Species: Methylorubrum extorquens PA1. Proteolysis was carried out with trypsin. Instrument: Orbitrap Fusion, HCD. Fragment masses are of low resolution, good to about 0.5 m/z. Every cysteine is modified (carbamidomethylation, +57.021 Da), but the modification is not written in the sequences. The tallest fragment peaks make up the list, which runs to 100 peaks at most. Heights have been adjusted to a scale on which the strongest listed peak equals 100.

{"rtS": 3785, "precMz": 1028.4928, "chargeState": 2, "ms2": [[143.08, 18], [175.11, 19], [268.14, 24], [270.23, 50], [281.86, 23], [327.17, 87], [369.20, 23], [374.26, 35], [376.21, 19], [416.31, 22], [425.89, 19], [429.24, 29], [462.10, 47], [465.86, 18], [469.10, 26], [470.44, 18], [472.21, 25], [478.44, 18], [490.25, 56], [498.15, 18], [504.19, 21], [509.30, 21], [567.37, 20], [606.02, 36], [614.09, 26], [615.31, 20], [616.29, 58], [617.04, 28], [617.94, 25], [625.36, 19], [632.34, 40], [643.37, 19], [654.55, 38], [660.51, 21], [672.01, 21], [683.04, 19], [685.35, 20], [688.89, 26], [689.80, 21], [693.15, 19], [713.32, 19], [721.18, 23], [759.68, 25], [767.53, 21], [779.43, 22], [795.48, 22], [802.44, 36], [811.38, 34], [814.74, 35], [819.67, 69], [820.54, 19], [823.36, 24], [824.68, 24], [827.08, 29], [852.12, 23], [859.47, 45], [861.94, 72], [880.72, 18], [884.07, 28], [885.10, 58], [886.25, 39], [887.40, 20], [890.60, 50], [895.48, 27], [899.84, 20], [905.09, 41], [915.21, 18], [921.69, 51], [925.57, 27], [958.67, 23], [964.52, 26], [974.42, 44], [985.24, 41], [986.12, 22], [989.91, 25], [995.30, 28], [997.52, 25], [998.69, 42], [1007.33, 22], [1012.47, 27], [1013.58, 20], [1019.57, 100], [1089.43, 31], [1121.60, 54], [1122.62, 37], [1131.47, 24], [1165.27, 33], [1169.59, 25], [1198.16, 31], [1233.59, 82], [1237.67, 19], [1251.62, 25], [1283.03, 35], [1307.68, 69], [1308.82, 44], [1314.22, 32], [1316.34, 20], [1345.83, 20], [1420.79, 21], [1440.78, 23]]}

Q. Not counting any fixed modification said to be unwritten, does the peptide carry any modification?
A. No, none to report.

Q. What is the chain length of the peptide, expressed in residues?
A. 18 residues in total.

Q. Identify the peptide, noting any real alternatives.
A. TSVSTCLWFDKDAEAAVR
Chance of being right: 99%

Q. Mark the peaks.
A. 175.11 y1 | 270.23 b3-H2O | 327.17 y3-H2O | 416.31 y4 | 616.29 y6 | 654.55 y11^2 | 713.32 y7-H2O | 859.47 y8 | 885.10 y15^2 | 974.42 y9 | 1019.57 precursor-H2O^2 | 1121.60 y10 | 1122.62 y10 isotope | 1307.68 y11 | 1308.82 y11 isotope | 1420.79 y12 | 1440.78 b12

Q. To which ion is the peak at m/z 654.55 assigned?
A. Peak m/z 654.55 -> y11^2: the last 11 residues (WFDKDAEAAVR), charge 2+.

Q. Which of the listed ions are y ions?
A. y1, y4, y6, y8, y9, y10, y11, y12 and y15.

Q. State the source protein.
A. VOC family protein (KEC54_27120, A0AAX3WEK6), residues 2 to 19 (other genes whose proteins hold it: 2).